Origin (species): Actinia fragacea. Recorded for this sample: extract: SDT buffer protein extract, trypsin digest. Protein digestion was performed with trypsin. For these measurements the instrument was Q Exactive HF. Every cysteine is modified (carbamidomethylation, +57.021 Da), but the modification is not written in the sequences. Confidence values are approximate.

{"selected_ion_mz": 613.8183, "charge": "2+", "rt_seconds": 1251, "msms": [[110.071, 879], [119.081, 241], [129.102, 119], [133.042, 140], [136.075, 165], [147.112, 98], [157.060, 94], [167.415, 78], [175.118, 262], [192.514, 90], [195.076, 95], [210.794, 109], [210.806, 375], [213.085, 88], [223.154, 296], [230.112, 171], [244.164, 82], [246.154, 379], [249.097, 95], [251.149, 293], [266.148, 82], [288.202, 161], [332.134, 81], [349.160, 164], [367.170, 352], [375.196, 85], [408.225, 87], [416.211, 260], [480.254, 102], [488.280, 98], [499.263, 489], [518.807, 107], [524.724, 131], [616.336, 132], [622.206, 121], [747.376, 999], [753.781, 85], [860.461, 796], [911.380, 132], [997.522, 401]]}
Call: TQHLMQIEAR (99%)
Calculated mass: 1225.6237 Da; Explained intensity: 66%; Observed mass: 1225.622 Da; Residues the ladder does not order: T1-Q2
Interpreted peaks: 747.376: y6, 110.071: imm H, 860.461: y7, 499.263: y8++, 997.522: y8, 246.154: y2, 367.170: b3, 223.154: int HL-CO, 251.149: int HL, 175.118: y1, 230.112: b2, 349.160: b3-H2O, 616.336: y5, 480.254: b4, 488.280: y4, 213.085: b2-NH3, 375.196: y3